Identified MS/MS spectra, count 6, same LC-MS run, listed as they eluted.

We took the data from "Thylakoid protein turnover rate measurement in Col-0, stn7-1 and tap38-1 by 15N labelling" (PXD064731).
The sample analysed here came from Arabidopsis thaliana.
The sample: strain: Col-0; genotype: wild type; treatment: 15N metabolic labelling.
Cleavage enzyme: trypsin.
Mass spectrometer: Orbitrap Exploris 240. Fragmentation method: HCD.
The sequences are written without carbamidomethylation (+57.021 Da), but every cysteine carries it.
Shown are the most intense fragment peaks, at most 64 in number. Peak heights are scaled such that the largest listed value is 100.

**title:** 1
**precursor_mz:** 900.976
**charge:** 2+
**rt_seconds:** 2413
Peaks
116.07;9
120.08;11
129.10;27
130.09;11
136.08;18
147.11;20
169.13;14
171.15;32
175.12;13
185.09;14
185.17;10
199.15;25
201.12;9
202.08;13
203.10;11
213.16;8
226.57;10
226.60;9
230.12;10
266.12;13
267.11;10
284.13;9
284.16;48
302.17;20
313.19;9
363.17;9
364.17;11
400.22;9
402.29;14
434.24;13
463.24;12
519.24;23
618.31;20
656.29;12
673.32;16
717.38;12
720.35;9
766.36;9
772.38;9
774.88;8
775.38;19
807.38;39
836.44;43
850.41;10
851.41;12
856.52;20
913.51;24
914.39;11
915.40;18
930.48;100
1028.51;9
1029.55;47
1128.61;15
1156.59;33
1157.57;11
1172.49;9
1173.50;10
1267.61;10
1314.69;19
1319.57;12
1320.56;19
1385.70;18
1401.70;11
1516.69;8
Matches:
- VVNSSGEVVPLDEESIK (confident)
Interpreted peaks: y1-H2O 129.10, y1-NH3 130.09, y1 147.11, a2 171.15, b2 199.15, b3 313.19, b4 400.22, b7-NH3 656.29, b7 673.32, y6 720.35, b8 772.38, y16++ 851.41, y8 930.48, y9 1029.55, y10 1128.61, y12 1314.69, y13 1401.70

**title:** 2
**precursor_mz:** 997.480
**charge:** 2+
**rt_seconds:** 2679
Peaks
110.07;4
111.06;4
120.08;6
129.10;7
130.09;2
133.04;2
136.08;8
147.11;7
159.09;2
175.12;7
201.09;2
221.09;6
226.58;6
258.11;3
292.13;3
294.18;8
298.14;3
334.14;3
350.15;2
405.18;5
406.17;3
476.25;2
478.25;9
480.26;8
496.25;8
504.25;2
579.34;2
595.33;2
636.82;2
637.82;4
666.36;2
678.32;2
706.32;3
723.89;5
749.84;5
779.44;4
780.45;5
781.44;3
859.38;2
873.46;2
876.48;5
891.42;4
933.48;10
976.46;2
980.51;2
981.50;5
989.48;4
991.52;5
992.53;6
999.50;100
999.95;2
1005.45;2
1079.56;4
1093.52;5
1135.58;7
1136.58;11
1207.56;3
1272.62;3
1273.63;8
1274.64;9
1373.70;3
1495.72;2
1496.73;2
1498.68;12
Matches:
- VDTFCVHGSPDGYITGIR (probable)
Interpreted peaks: immonium H 110.07, immonium F 120.08, immonium C(cam) 133.04, immonium Y 136.08, y1 175.12, b3-H2O 298.14, y9++ 496.25, y12++ 636.82, y7 779.44, b7 859.38, y9 991.52, y11 1135.58, y12 1272.62

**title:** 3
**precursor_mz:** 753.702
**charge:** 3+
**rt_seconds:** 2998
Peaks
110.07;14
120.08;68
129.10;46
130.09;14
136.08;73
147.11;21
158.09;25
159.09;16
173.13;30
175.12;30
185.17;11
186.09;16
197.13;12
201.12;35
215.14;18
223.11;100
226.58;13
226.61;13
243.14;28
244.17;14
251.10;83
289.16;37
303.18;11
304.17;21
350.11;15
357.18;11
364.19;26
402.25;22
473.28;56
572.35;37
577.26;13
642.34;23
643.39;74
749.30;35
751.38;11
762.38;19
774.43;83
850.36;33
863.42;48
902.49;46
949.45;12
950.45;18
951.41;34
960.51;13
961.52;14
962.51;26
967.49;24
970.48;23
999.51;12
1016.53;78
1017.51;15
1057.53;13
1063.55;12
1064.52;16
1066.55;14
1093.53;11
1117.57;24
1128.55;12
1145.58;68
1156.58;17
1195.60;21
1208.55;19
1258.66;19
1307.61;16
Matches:
- KALEAFGSYVELTTGDASDER (probable)
Interpreted peaks: immonium F 120.08, immonium Y 136.08, y1-NH3 158.09, y1 175.12, y2 304.17, y5 577.26, y7 749.30, y8 850.36, b9-NH3 950.45, y9 951.41, b9 967.49, b10 1066.55, b11 1195.60

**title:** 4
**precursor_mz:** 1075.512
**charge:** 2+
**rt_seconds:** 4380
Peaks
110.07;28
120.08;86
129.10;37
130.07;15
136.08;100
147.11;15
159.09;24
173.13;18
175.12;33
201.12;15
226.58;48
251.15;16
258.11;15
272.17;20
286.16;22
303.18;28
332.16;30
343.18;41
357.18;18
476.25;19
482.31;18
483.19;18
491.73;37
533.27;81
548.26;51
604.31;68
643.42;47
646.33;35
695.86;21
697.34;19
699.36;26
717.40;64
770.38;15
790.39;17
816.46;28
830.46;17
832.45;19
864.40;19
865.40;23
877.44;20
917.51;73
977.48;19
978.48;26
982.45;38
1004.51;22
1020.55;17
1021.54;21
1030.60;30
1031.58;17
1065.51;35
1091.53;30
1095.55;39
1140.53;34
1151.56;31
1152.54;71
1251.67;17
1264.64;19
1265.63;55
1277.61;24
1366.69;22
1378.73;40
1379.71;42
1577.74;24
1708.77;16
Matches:
- VWGVMGDQWSSFAGCPLPR (confident)
Interpreted peaks: immonium F 120.08, immonium W 159.09, y1 175.12, y2 272.17, b2 286.16, b3 343.18, y4 482.31, y6 699.36, y9 1004.51, y10 1091.53, y11 1277.61, y14 1577.74, y15 1708.77

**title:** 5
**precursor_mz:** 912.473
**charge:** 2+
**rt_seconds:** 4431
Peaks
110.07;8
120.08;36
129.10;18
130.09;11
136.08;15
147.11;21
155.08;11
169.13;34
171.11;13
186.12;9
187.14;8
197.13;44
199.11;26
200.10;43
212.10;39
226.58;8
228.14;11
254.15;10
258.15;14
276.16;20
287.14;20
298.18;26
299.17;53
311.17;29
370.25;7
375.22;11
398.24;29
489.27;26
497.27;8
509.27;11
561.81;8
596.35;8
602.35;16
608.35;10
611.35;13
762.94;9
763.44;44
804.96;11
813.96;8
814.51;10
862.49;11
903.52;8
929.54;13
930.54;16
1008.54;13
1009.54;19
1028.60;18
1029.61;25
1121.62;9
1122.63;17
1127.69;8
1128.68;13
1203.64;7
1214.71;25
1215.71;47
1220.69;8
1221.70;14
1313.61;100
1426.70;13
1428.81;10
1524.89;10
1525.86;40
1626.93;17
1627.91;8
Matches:
- AQVVIPFNAFGTMAMAR (probable)
Interpreted peaks: immonium F 120.08, b2 200.10, b3 299.17, b4 398.24, y12 1313.61, y13 1426.70
Further peaks fit a co-eluting peptide: VPTPNVSVVDLVINVEK/2 at m/z 911.53, with y1 147.11, b2 197.13, y2 276.16, b3 298.18, y3 375.22, y4 489.27, b5 509.27, y5 602.35, b6 608.35, y7 814.51, y8 929.54, b10 1008.54, y9 1028.60, b11 1121.62, b12 1220.69

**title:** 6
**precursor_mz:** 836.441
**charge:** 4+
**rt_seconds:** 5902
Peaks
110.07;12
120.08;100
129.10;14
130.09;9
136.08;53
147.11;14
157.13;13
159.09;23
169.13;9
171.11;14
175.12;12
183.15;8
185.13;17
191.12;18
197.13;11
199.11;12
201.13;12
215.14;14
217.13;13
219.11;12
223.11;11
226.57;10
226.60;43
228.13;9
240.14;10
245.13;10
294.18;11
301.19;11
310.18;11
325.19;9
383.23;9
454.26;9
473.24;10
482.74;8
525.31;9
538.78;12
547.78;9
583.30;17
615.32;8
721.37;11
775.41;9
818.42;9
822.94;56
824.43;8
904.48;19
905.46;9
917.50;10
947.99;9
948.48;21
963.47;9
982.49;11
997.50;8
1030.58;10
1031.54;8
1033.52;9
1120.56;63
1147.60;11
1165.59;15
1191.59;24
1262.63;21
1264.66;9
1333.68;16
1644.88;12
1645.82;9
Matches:
- FASGISMVTSLALAVSYPTLAAAPHMFINAYK (probable)
Interpreted peaks: immonium H 110.07, immonium F 120.08, y1-H2O 129.10, y1-NH3 130.09, immonium Y 136.08, y1 147.11, int(LA-CO) 157.13, int(GI) 171.11, int(LA) 185.13, a2 191.12, int(TL-H2O) 197.13, int(PT) 199.11, int(IS) 201.13, int(TL) 215.14, b2 219.11, int(IN) 228.13, int(AAP) 240.14, y2 310.18, int(PTLA) 383.23, int(PTLAAA) 525.31, y15++ 822.94, y16++ 904.48, y17++ 947.99, b10-H2O 963.47, y18++ 997.50, y9 1120.56, b12-H2O 1147.60, b12 1165.59, y10 1191.59, y11 1262.63, y12 1333.68, y15 1644.88